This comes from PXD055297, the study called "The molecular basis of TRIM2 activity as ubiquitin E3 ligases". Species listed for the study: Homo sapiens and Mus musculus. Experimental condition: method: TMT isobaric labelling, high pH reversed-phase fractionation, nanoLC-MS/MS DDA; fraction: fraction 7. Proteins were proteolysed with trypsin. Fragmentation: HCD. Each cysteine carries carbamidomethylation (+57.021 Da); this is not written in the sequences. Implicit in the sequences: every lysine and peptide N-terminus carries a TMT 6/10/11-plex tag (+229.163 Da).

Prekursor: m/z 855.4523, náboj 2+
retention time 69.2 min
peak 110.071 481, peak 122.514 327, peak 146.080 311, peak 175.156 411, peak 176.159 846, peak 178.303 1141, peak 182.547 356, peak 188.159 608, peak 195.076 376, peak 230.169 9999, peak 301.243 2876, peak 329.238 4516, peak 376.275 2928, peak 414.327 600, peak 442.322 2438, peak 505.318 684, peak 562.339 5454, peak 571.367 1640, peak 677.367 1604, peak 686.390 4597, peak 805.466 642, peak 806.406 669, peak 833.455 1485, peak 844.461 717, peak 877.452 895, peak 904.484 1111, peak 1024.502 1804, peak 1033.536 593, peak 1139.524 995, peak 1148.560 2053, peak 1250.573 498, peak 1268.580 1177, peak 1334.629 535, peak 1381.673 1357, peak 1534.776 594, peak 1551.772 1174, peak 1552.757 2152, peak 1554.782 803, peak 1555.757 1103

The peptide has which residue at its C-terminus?
Lysine, written K.

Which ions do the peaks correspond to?
230.169 -> tag ion, 301.243 -> a1, 329.238 -> b1, 376.275 -> y1, 414.327 -> a2, 442.322 -> b2, 505.318 -> y2, 562.339 -> y3, 571.367 -> b3, 677.367 -> y4, 686.390 -> b4, 805.466 -> a5, 806.406 -> y5, 833.455 -> b5, 877.452 -> y6, 904.484 -> b6, 1024.502 -> y7, 1033.536 -> b7, 1139.524 -> y8, 1148.560 -> b8, 1250.573 -> y9-H2O, 1268.580 -> y9, 1334.629 -> b10, 1381.673 -> y10

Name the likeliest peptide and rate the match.
VLEDFAEDGEK - 0.99